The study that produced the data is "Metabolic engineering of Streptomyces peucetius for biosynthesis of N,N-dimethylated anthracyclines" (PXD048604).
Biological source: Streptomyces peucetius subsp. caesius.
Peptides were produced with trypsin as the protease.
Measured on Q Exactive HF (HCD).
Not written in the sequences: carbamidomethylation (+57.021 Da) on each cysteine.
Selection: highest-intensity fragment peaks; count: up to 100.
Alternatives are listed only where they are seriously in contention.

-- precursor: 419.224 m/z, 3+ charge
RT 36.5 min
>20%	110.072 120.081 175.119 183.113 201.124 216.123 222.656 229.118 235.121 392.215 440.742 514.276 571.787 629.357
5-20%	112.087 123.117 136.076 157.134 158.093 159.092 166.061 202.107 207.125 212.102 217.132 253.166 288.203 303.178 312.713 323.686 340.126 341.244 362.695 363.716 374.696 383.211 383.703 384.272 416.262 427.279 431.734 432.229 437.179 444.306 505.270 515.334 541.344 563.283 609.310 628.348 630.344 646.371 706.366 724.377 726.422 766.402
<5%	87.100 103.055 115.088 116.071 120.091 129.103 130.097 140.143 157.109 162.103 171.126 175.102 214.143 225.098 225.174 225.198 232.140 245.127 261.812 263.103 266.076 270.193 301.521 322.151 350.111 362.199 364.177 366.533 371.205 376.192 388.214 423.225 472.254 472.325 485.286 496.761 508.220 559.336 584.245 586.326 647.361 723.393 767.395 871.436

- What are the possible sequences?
  1. LDFPHSDLRR (prob. 99%)

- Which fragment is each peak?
  immonium H	110.072
immonium R-NH3	112.087
immonium F	120.081
y1-H2O	157.109
y1-NH3	158.093
y1	175.119
a2	201.124
int(PH-CO)	207.125
y3-NH3^2	214.143
int(FP-CO)	217.132
y3^2	222.656
int(HS)	225.098
b2	229.118
int(PH)	235.121
int(FP)	245.127
int(DF)	263.103
int(LR)	270.193
int(PHS)	322.151
y5^2	323.686
int(HSD)	340.126
y6-H2O^2	383.211
y6-NH3^2	383.703
y6^2	392.215
y3-NH3	427.279
y7-H2O^2	431.734
y7-NH3^2	432.229
int(PHSD)	437.179
y7^2	440.742
y3	444.306
int(SDLR)	472.254
y8-H2O^2	505.270
y8^2	514.276
y4	559.336
y9^2	571.787
y5-H2O	628.348
int(PHSDLR)	706.366
y6-NH3	766.402

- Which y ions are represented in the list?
  y1, y3, y4, y5, y6, y7, y8 and y9.